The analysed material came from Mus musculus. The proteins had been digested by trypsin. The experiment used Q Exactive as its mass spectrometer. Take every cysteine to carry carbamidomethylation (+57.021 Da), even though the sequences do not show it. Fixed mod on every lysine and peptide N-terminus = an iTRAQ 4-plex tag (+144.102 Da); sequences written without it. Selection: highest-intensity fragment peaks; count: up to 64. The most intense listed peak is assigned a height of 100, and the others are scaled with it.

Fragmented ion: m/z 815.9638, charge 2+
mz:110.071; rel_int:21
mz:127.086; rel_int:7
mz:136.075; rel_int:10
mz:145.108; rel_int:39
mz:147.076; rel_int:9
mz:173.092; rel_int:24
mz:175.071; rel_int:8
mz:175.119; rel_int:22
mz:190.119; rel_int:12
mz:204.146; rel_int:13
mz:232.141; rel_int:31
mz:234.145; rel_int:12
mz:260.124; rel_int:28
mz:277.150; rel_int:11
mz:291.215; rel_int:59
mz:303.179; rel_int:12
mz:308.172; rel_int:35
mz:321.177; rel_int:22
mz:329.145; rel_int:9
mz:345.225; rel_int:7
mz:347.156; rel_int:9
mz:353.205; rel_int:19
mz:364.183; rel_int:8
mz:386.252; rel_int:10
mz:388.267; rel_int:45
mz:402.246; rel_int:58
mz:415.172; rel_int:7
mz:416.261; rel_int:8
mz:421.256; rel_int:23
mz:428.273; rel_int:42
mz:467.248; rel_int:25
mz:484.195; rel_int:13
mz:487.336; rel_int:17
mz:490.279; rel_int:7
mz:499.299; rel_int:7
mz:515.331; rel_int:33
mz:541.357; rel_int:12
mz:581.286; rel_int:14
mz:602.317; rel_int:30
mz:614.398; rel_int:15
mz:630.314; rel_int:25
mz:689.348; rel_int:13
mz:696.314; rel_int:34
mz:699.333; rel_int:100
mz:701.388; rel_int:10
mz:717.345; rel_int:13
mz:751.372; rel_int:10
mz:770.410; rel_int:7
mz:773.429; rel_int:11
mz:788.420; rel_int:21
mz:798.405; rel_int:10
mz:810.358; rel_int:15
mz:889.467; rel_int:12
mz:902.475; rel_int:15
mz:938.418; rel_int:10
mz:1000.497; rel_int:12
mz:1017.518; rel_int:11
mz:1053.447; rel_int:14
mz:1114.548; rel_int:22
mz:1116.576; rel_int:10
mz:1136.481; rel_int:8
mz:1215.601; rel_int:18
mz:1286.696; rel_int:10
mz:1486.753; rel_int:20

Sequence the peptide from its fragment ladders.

The precursor appears at m/z 815.9638 with charge 2+; its neutral mass is 1629.913 Da.

y series (read from the C-terminus; start 19.018, water plus a proton):
y1 291.215: +272.197 = K(+144.10)
y2 428.273: +137.058 = H
y3 541.357: +113.084 = L/I
y4 701.388: +160.031 = C(+57.02)
y5 788.420: +87.032 = S
y6 889.467: +101.047 = T
y7 1017.518: +128.051 = Q
y? 1286.696: +269.178 = a gap, perhaps L/I + R
From the last y ion to the intact peptide (MH+): 344.22 = a gap, perhaps L/I + S, or T + V, after taking off the terminal +144.10

b ladder from the N-terminus, baseline proton = 1.007:
b1 232.141: +231.134 = S with the terminal +144.10
b2 345.225: +113.084 = L/I
b3 402.246: +57.021 = G
b4 515.331: +113.085 = L/I
b5 614.398: +99.067 = V

For the matched peptide, SLGLVQTSCLHK, the calculated mass is 1629.912 Da. Caveat: nothing in these steps tells L from I.

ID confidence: high
Identified fragments: 291.215: y1; 428.273: y2; 541.357: y3; 701.388: y4; 788.420: y5; 889.467: y6; 1017.518: y7; 1286.696: y10; 232.141: b1; 345.225: b2; 402.246: b3; 515.331: b4; 614.398: b5; 770.410: y5-H2O; 1000.497: y7-NH3; 204.146: a1; 487.336: a4; 110.071: immonium H; 145.108: whole tag